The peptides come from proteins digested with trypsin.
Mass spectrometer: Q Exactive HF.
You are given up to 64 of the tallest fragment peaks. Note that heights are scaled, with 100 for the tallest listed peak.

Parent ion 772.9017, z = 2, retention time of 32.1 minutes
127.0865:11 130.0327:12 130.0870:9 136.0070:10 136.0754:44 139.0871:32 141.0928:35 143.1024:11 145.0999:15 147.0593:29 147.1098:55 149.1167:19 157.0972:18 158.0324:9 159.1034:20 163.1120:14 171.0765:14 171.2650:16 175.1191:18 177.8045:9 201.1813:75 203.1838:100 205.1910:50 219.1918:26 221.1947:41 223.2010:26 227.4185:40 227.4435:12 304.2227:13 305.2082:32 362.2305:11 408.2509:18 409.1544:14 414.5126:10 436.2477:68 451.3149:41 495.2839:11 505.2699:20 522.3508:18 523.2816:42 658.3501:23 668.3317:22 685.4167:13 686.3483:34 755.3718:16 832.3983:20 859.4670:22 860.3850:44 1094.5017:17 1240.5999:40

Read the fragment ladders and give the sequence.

The precursor's neutral mass is 1543.789 Da, given m/z 772.9017 and charge 2+.

Start at 19.018 (water plus a proton) and follow the y series from the C-terminus:
y1 451.3149: +432.2971 = K(+304.21)
y2 522.3508: +71.0359 = A
y3 685.4167: +163.0659 = Y
y? 859.4670: +174.0503 = a mass that would fit S + S
Final y -> MH+: 685.33 = a gap, left open

With a proton (1.007) as the starting point, the b ladder from the N-terminus reads:
b1 436.2477: +435.2404 = M with the terminal +304.21
b2 523.2816: +87.0339 = S
b3 686.3483: +163.0667 = Y
b? 860.3850: +174.0367 = a gap, left open
b? 1094.5017: +234.1167 = a gap, perhaps A + Y, or F + S, or H + P
The gap from the last b ion to the whole peptide (MH+, less water) is 432.28, which corresponds to K(+304.21)

That gives (itraq8)-MSY[gap 174.0367]YAK(itraq8); these steps do not settle the rest.

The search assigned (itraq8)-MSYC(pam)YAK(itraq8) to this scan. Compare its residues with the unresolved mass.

174.0367: C(pam), 174.046 by calculation
Calculated mass 1543.799 Da; observed 1543.789 Da.

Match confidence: strong, 90%
Annotated peaks:
Imm-Y: 136.0754
cleaved tag: 305.2082
a1: 408.2509
int. C(pam)YA: 409.1544
b1: 436.2477
y1: 451.3149
a2: 495.2839
b2-H2O: 505.2699
y2: 522.3508
b2: 523.2816
a3: 658.3501
b3-H2O: 668.3317
y3: 685.4167
b3: 686.3483
a4: 832.3983
y4: 859.4670
b4: 860.3850
b6: 1094.5017